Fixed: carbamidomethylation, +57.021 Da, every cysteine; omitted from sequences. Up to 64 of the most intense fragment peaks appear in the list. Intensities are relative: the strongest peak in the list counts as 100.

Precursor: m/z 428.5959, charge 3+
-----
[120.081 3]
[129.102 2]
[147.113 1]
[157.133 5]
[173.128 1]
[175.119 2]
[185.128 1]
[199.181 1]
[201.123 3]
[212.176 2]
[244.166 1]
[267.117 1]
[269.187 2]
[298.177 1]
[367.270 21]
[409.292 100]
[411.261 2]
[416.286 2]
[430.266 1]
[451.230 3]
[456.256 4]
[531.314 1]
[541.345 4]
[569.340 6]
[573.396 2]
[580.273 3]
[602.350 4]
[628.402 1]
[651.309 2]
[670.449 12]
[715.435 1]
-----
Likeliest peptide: REIGLIADLGVK
Est. probability: 90%
Chemical formula: C57H102N16O17 | Calculated mass: 1282.7609 Da | Precursor error: +3.9 ppm | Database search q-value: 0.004 | Neutral mass: 1282.766 Da | Termini: one end was not made by the enzyme | Stretches of unproven order: R1-G4, L9-V11
Fragment ions: 569.340 (b5); 602.350 (y6); 541.345 (a5); 456.256 (b4); 129.102 (y1-18); 416.286 (y4); 147.113 (y1); 715.435 (y7); 531.314 (y5)

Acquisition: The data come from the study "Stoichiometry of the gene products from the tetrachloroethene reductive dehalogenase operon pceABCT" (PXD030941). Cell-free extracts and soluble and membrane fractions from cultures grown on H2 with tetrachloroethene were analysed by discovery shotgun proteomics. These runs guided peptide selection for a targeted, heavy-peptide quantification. Sonication lysis, ultracentrifugation into soluble and membrane fractions, RapiGest, reduction/alkylation, Trypsin/LysC digestion, C18 stage tip; nanoLC C18 150 min gradient on Orbitrap Exploris 480, DDA top10 HCD. The digest was prepared with trypsin. Instrument used: Orbitrap Exploris 480.